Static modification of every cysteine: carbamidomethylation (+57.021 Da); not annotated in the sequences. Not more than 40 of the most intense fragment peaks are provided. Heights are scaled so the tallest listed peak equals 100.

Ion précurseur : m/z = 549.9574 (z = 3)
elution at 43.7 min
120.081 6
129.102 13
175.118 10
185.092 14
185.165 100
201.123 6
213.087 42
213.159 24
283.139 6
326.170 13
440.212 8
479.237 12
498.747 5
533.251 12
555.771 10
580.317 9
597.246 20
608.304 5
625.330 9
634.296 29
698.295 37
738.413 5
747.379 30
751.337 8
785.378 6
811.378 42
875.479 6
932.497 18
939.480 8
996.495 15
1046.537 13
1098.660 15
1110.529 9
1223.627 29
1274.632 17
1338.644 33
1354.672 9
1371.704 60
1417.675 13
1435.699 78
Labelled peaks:
| m/z | ion |
|---|---|
| 175.118 | y1+ +R |
| 597.246 | y5+ |
| 698.295 | y6+ +T |
| 811.378 | y7+ +L |
| 939.480 | y8+ +K |
| 996.495 | y9+ +G |
| 498.747 | y9++ |
| 1110.529 | y10+ +N |
| 555.771 | y10++ |
| 1223.627 | y11+ +L |
| 1338.644 | y12+ +D |
| 1435.699 | y13+ +P |
| 479.237 | y13+++ |
| 213.159 | b2+ +VI |
| 533.251 | y5-CH4SO+ |
| 634.296 | y6-CH4SO+ |
| 747.379 | y7-CH4SO+ |
| 875.479 | y8-CH4SO+ |
| 932.497 | y9-CH4SO+ |
| 1046.537 | y10-CH4SO+ |
| 1371.704 | y13-CH4SO+ |
| 185.165 | a2+ |
| 185.092 | int(PD-CO) |
| 213.087 | int(PD) |
| 326.170 | int(IPD) |
| 440.212 | int(PDLN) |
| 625.330 | int(PDLNGK) |
Proposed peptide: VIPDLNGKLTGM(+15.99)SMR 50%; alternatively VIPDLNGKLTGMSM(+15.99)R 50%
The site of the modification is ambiguous.
Protein: Glyceraldehyde-3-phosphate dehydrogenase (GPD, Q8WZN0); Protein positions: 219-233; Protein's organism: Sordaria macrospora

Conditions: Origin (species): Sordaria macrospora. The protein sample was treated with trypsin for digestion.